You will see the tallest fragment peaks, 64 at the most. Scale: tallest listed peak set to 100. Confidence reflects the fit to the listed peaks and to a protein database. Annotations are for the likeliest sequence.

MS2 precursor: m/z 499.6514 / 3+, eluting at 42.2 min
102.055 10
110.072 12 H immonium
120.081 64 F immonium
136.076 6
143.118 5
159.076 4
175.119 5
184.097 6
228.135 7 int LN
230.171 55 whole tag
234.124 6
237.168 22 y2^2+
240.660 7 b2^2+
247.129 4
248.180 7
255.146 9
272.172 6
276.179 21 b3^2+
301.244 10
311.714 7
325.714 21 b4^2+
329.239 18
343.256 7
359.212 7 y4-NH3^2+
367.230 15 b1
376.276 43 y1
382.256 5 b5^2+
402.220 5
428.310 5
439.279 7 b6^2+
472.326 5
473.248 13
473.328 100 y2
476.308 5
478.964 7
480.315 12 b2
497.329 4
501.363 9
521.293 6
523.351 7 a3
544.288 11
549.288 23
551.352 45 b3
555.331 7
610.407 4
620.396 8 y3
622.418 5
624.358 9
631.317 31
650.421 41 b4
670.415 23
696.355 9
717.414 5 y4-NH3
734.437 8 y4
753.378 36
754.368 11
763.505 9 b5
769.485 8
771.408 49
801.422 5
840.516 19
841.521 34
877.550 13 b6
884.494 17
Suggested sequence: [TMT6plex]-HLAVLNFPK[TMT6plex], high, 99%
Chemical formula: C66[13C]8H119N15[15N]2O15
Monoisotopic mass: 1495.9281 Da
Backbone bonds with an ion: 8 of 8
Organism: Rattus norvegicus
Measured neutral mass: 1495.932 Da
Likely also present: [TMT6plex]-DGFFGLSASNPR (3+), giving 175.12 y1, 272.17 y2, 402.22 b2, 473.25 y4, 544.29 y5, 549.29 b3, 631.32 y6, 696.36 b4, 753.38 b5, 801.42 y8

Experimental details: Biological source: Rattus norvegicus. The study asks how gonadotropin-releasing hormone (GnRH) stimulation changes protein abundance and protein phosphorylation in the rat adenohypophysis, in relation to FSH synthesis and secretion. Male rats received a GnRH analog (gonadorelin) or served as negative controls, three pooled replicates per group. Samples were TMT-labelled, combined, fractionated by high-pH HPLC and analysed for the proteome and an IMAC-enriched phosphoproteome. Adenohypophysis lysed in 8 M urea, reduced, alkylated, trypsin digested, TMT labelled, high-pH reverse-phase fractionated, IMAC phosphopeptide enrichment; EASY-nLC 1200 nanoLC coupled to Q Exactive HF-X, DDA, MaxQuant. Experimental condition: material: adenohypophysis; multiplexed conditions: negative control and GnRH (gonadorelin) treated. The protease used was trypsin. Method used for fragmentation: HCD.